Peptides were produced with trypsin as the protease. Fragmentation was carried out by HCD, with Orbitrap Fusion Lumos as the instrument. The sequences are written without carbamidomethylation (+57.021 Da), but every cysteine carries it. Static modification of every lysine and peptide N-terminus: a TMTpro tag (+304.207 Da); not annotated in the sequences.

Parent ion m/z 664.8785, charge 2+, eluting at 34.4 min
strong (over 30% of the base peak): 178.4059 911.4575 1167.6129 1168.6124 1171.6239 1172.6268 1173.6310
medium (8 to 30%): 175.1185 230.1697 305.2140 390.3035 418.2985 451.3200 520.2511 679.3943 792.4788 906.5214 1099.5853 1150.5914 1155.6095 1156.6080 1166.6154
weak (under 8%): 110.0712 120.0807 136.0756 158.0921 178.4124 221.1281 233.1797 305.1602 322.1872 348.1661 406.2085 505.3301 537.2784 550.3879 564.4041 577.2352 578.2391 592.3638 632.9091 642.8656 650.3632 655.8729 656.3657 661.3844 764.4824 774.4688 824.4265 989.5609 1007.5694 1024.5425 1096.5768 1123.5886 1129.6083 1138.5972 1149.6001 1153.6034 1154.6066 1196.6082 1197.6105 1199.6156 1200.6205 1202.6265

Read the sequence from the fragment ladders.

The precursor ion at m/z 664.8785 carries charge 2+, so its neutral mass is 1327.742 Da.

y series read C-terminus first; origin at water plus a proton (19.018):
y1 175.1185: +156.1007 = R
y2 322.1872: +147.0687 = F
y4 537.2784: +215.0912 = a gap that could be N + T, or Q + S
y5 650.3632: +113.0848 = L/I
y7 824.4265: +174.0633 = a mass that would fit S + S
y8 911.4575: +87.0310 = S
From the end of the y ladder to the whole peptide (MH+): 417.29 = L/I with the terminal +304.21

b ladder (N-terminus first), start = proton (1.007):
b1 418.2985: +417.2912 = L/I with the terminal +304.21
b2 505.3301: +87.0316 = S
b3 592.3638: +87.0337 = S
b4 679.3943: +87.0305 = S
b5 792.4788: +113.0845 = L/I
b6 906.5214: +114.0426 = N
b7 1007.5694: +101.0480 = T
Subtract the last b ion from the whole peptide (MH+, less water): 303.17 = a gap that could be F + R

The matching peptide is ISSSLNTFR; 1327.742 Da is its calculated mass. These steps cannot tell L from I.

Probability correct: 99%
Ions assigned:
F immonium	120.0807
y1-NH3	158.0921
y1	175.1185
y2-NH3	305.1602
whole tag	305.2140
y2	322.1872
a1	390.3035
y3-NH3	406.2085
b1	418.2985
b2	505.3301
y4-NH3	520.2511
y4	537.2784
b3	592.3638
y5	650.3632
prec-H2O++	655.8729
prec-NH3++	656.3657
b4-H2O	661.3844
b4	679.3943
a5	764.4824
b5-H2O	774.4688
b5	792.4788
y7	824.4265
b6	906.5214
y8	911.4575
b7-H2O	989.5609
b7	1007.5694